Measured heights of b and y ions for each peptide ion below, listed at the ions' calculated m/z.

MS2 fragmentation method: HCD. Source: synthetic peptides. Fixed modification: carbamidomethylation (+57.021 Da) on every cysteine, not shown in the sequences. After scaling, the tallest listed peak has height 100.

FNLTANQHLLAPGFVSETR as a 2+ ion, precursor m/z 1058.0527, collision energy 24
892.452 / 100 (y(8))
926.448 / 20 (b(8))
963.489 / 50 (y(9))
1039.532 / 20 (b(9))
1076.573 / 40 (y(10))
1152.616 / 40 (b(10))
1189.658 / 20 (y(11))
1223.653 / 60 (b(11))
1326.716 / 20 (y(12))

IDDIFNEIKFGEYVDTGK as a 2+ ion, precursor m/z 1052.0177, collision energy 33
147.113 / 13 (y(1))
204.134 / 27 (y(2))
229.118 / 17 (b(2))
305.182 / 49 (y(3))
344.145 / 100 (b(3))
420.209 / 40 (y(4))
457.229 / 16 (b(4))
519.277 / 15 (y(5))
604.298 / 3 (b(5))
682.341 / 16 (y(6))
750.372 / 4 (y(13)++)
811.383 / 4 (y(7))
823.907 / 12 (y(14)++)
847.383 / 20 (b(7))
868.405 / 32 (y(8))
880.449 / 15 (y(15)++)
937.962 / 9 (y(16)++)
960.467 / 5 (b(8))
995.476 / 4 (y(17)++)
1015.473 / 49 (y(9))
1143.568 / 45 (y(10))
1235.631 / 4 (b(10))
1256.652 / 21 (y(11))
1385.695 / 5 (y(12))
1499.738 / 11 (y(13))
1646.806 / 5 (y(14))

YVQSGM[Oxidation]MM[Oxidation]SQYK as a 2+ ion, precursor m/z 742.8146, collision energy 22
147.113 / 9 (y(1))
263.139 / 32 (b(2))
310.176 / 14 (y(2))
391.198 / 36 (b(3))
478.230 / 9 (b(4))
504.203 / 9 (y(8)++)
611.749 / 100 (y(10)++)
661.283 / 14 (y(11)++)
672.302 / 9 (y(5))
803.343 / 5 (y(6))
1007.399 / 32 (y(8))
1094.432 / 50 (y(9))
1222.490 / 27 (y(10))
1338.516 / 9 (b(11))

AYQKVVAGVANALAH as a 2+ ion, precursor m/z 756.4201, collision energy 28
156.077 / 100 (y(1))
227.114 / 54 (y(2))
235.108 / 26 (b(2))
340.198 / 14 (y(3))
363.166 / 55 (b(3))
411.235 / 9 (y(4))
458.766 / 2 (b(9)++)
491.261 / 25 (b(4))
494.285 / 3 (b(10)++)
525.278 / 13 (y(5))
551.306 / 9 (b(11)++)
575.341 / 26 (y(12)++)
586.825 / 22 (b(12)++)
590.330 / 86 (b(5))
596.315 / 29 (y(6))
639.370 / 18 (y(13)++)
643.367 / 2 (b(13)++)
689.398 / 43 (b(6))
695.383 / 8 (y(7))
720.902 / 5 (y(14)++)
752.405 / 59 (y(8))
760.435 / 29 (b(7))
817.457 / 5 (b(8))
823.442 / 61 (y(9))
916.525 / 10 (b(9))
922.510 / 78 (y(10))
987.562 / 6 (b(10))
1021.579 / 45 (y(11))
1101.605 / 2 (b(11))
1149.674 / 17 (y(12))
1172.642 / 6 (b(12))
1277.732 / 2 (y(13))
1285.726 / 7 (b(13))
1356.763 / 13 (b(14))